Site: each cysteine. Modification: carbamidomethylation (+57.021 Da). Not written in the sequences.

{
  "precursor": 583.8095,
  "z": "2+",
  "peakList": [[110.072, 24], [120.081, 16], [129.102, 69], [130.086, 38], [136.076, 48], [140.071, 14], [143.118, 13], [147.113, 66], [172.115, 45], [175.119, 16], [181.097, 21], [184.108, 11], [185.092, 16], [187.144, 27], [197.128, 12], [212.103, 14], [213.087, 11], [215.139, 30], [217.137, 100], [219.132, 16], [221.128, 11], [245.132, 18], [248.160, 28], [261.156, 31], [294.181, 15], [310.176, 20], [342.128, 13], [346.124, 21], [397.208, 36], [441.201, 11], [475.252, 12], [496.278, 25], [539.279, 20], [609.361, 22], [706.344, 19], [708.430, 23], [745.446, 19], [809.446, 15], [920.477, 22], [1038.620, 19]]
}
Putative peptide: M[+15.9949]PLSM[+15.9949]LTITK
Match confidence: high, 90%
Modified residues: oxidation on M1 and oxidation on M5; Molecular formula: C50H91N11O16S2; Theoretical neutral mass: 1165.6087 Da; Precursor mass error: -3.6 ppm; Explained intensity: 27%; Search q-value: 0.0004
Peak annotations: 129.10 (y1-H2O+), 130.09 (y1-NH3+), 147.11 (y1+), 181.10 (b2-CH4SO+), 248.16 (y2+), 294.18 (b3-CH4SO+), 745.45 (y7-CH4SO+), 809.45 (y7+)

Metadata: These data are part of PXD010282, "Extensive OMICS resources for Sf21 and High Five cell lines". The study's record names Spodoptera frugiperda and Trichoplusia ni. Conditions of this sample: strain: Sf21; material: cells; extract: tryptic peptides, high pH reversed-phase prefractionated; method: MaxQuant Andromeda peak list, HCD FTMS. Digest: trypsin. Multiply charged fragments may be listed at their singly charged m/z, since the data were charge-deconvoluted.